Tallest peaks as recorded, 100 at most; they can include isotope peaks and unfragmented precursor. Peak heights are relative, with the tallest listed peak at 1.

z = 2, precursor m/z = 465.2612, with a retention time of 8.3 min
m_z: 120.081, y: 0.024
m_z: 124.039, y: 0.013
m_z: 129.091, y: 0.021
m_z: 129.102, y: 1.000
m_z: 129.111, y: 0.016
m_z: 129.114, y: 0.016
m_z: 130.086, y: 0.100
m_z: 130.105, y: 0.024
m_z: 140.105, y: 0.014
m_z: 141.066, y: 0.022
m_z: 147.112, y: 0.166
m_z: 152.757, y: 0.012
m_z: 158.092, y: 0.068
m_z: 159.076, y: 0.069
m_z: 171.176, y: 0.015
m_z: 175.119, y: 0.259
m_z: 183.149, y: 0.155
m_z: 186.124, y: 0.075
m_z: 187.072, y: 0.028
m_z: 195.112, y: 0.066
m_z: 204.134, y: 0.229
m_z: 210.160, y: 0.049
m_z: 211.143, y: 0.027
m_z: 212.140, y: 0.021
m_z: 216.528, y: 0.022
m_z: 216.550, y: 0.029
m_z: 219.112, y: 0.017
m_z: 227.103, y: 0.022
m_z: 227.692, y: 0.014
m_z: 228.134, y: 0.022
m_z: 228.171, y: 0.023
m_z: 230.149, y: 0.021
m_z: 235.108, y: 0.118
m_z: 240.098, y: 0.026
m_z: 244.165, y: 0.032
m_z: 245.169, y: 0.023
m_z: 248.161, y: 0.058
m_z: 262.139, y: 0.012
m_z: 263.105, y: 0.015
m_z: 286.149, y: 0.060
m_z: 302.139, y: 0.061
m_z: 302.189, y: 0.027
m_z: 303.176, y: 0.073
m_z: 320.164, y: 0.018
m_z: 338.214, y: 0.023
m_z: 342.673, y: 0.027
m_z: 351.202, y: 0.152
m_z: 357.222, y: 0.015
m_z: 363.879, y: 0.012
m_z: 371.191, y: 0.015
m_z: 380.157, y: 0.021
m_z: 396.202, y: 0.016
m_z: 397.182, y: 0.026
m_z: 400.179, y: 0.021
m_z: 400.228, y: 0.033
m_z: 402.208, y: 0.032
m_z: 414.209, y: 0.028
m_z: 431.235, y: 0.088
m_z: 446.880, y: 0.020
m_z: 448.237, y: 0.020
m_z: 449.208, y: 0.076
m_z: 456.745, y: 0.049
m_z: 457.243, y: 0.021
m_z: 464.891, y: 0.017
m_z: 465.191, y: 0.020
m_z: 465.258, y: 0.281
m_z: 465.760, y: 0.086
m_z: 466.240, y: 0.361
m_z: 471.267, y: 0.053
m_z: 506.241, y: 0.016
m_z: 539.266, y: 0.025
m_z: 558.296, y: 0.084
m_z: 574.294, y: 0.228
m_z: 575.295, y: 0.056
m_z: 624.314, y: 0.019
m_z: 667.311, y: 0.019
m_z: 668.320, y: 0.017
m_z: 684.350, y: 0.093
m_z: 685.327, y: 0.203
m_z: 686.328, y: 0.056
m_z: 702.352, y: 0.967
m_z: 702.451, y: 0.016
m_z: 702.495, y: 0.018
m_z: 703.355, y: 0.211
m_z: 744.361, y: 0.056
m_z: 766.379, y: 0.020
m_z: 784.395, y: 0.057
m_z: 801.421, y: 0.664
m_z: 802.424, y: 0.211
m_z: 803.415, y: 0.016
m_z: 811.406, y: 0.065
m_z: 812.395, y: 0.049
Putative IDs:
1. KVQE[Methyl]QQR	probable
Calculated mass: 928.5090 Da | Mass error: -1.3 ppm | Intensity explained: 49% | Order not fixed by the main ion series: none
Assigned peaks: y1 (175.12), y2 (303.18), y3 (431.24), y4 (574.29), y5 (702.35), y6 (801.42), b2 (228.17), y1-NH3 (158.09), y2-NH3 (286.15), y3-NH3 (414.21), y5-NH3 (685.33), y5-H2O(2+) (342.67), y6-NH3 (784.40), b2-H2O (210.16), b2-NH3 (211.14), b3-H2O (338.21), prec-NH3(2+) (456.75), prec(2+) (465.26), int(VQ) (228.13), int(VQE[Methyl]) (371.19), imm R (129.11), prec-NH3(2+) M+1 (457.24), prec(2+) M+1 (465.76), y4 M+1 (575.30), y5-NH3 M+1 (686.33), y5 M+1 (703.36), y6 M+1 (802.42)

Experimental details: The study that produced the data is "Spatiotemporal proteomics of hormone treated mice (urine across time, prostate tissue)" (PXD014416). The sample was prepared from Mus musculus. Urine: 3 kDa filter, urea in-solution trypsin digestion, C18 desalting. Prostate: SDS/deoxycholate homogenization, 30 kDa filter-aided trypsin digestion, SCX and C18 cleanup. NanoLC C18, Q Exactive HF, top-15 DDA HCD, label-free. Experimental condition: material: prostate; treatment: untreated; time: 8 weeks. Protease for the digest: trypsin. Fragmentation: HCD.